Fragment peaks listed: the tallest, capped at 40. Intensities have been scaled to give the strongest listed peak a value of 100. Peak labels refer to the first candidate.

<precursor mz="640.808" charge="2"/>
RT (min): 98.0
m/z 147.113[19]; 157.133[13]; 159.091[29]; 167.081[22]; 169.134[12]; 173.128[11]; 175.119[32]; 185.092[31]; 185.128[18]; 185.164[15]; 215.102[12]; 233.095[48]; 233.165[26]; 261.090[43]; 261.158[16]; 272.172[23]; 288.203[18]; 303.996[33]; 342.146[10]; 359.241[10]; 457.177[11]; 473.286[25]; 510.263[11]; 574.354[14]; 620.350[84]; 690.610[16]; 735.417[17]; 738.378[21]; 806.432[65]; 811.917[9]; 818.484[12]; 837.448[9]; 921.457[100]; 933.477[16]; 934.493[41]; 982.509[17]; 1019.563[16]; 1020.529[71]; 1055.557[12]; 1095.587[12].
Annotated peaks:
* 175.12 = y1+
* 288.20 = y2+
* 359.24 = y3+
* 473.29 = y4+
* 620.35 = y5+
* 806.43 = y6+
* 921.46 = y7+
* 1020.53 = y8+
* 261.09 = b2+
* 342.15 = b3-H2O+
* 457.18 = b4-H2O+
* 233.10 = a2+
* 157.13 = internal-AL-CO
* 185.13 = internal-AL
* 215.10 = internal-VD
* 159.09 = imm. W
Likeliest peptide: EMVDWFNALR, 99%
Mods: none | Formula: C58H85N15O16S | Bonds covered: 8 of 9 | Protein: ArfGAP with dual PH domains 1 (ADAP1, A0AAA9TDE4) | Position in protein: 238-247 | Protein's organism: Bos taurus

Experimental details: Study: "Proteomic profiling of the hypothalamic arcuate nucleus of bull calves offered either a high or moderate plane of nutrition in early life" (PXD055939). The sample under study is from Bos taurus. The sample: material: hypothalamic arcuate nucleus. The protein sample was treated with trypsin for digestion. Note that the data were acquired on Q Exactive HF with HCD fragmentation.